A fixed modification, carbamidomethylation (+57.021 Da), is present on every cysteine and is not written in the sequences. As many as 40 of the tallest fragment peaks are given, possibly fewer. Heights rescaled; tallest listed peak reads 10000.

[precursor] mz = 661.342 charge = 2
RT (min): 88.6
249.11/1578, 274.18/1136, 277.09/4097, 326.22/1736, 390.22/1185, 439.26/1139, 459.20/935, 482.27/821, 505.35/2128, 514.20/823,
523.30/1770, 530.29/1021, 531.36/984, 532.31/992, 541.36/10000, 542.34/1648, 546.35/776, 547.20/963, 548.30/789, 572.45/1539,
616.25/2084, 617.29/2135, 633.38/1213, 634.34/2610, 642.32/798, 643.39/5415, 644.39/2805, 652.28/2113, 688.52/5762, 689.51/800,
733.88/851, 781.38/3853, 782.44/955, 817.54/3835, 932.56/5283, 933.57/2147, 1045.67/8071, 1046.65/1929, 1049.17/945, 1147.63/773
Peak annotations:
541.36: y_5
1045.67: y_9
688.52: y_6
932.56: y_8
277.09: b_2
781.38: b_6
817.54: y_7
634.34: b_5
933.57: y_8 13C
505.35: b_4
652.28: prec-H2O++
616.25: b_5-H2O
1046.65: y_9 13C
523.30: y_9++
542.34: y_5 13C
249.11: a_2
390.22: b_3
274.18: y_2
782.44: b_6 13C
689.51: y_6 13C
1147.63: b_10
Likeliest peptide: FELDEFPGIVR (99%)
Modified residues: none | Monoisotopic mass: 1320.6714 Da | Matched intensity: 70% | Cleavages seen: 7 of 10 | Protein match: Uncharacterized protein (MXAN_3761, Q1D5Y0) | Location: 255-265 | Species: Myxococcus xanthus | Measured neutral mass: 1320.669 Da | Residues whose order the peaks leave open: F1-E2, P7-I9

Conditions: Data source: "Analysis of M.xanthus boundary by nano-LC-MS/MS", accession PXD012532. The sample analysed here came from Myxococcus xanthus DK 1622. Sample conditions: strain: DK1622; material: colony cells from interaction zone; medium: CTT agar (1.5%); pairing: wild type with wild type (non-boundary); genotype: wild type. Digestion enzyme: trypsin. Peptides were fragmented with CID and the spectra were recorded on LTQ Orbitrap Velos. The fragment scans are low resolution (about ±0.5 m/z).